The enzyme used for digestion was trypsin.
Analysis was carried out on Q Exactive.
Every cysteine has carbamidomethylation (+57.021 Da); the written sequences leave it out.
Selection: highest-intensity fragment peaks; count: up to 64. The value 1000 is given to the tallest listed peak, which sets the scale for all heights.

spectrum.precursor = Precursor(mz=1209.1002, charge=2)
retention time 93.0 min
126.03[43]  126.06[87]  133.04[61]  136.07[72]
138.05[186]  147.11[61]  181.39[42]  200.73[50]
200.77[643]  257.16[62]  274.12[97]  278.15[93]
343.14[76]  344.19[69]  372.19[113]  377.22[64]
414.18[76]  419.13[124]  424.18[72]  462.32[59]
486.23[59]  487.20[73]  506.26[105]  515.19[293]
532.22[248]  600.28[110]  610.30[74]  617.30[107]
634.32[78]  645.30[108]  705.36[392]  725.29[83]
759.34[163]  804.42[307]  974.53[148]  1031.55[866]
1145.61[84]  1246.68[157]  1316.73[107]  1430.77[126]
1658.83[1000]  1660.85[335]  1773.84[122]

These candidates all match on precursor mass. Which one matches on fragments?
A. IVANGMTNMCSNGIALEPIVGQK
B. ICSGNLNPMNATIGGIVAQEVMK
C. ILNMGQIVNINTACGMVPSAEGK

The answer is B, ICSGNLNPMNATIGGIVAQEVMK. A count of matched b and y ions gives 1 for A, 16 for B and 1 for C.

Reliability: high, 99%
Marked peaks: immonium C(cam) at 133.04 | y1 at 147.11 | b2 at 274.12 | y2 at 278.15 | b3-H2O at 343.14 | internal SGNL at 372.19 | y3 at 377.22 | internal PMNA at 414.18 | internal CSGN at 419.13 | y4 at 506.26 | b5-NH3 at 515.19 | b5 at 532.22 | y5-NH3 at 617.30 | y5 at 634.32 | b6 at 645.30 | y6 at 705.36 | b7 at 759.34 | y7 at 804.42 | y9 at 974.53 | y10 at 1031.55 | y13 at 1316.73 | y14 at 1430.77 | y16 at 1658.83